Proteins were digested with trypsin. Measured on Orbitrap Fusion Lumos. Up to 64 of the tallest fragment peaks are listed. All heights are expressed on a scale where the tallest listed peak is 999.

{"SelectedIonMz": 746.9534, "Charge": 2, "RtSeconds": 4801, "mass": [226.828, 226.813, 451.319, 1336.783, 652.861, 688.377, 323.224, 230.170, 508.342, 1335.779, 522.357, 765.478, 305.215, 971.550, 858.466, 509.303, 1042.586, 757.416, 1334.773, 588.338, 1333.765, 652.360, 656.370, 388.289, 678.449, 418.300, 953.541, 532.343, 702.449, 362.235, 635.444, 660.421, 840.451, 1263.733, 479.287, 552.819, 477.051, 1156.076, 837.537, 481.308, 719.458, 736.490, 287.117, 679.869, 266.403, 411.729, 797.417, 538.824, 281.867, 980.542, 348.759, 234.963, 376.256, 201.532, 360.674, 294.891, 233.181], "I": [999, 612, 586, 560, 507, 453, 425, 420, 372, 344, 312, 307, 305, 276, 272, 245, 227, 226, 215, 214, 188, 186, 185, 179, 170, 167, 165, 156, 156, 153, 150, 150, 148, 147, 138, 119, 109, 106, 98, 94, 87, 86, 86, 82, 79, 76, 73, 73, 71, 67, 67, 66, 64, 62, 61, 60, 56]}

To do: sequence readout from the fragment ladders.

For precursor m/z 746.9534 and charge 2+: neutral mass 1491.892 Da.

y ladder from the C-terminus, baseline water + proton = 19.018:
y1 451.319: +432.301 = K(+304.21)
y2 522.357: +71.038 = A
y3 635.444: +113.087 = L/I
y4 736.490: +101.046 = T
y5 837.537: +101.047 = T
From the final y ion to the full peptide (MH+): 655.36 = a stretch of undetermined residues

b ladder, read from the N-terminal end, beginning with a proton (1.007):
b1 362.235: +361.228 = G with the terminal +304.21
b2 509.303: +147.068 = F
b3 656.370: +147.067 = F
b4 757.416: +101.046 = T
b5 858.466: +101.050 = T
b6 971.550: +113.084 = L/I
b7 1042.586: +71.036 = A
MH+ minus water minus the last b ion: 432.30 = K(+304.21)

The peptide (tmtpro)-GFFTTLAK(tmtpro) is the match, with a theoretical mass of 1491.895 Da. The ladders do not distinguish L from I.

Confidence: 0.99
Fragment annotation:
451.319  y1
522.357  y2
635.444  y3
736.490  y4
837.537  y5
362.235  b1
509.303  b2
656.370  b3
757.416  b4
858.466  b5
971.550  b6
1042.586  b7
719.458  y4-17
840.451  b5-18
953.541  b6-18
481.308  a2
305.215  tag ion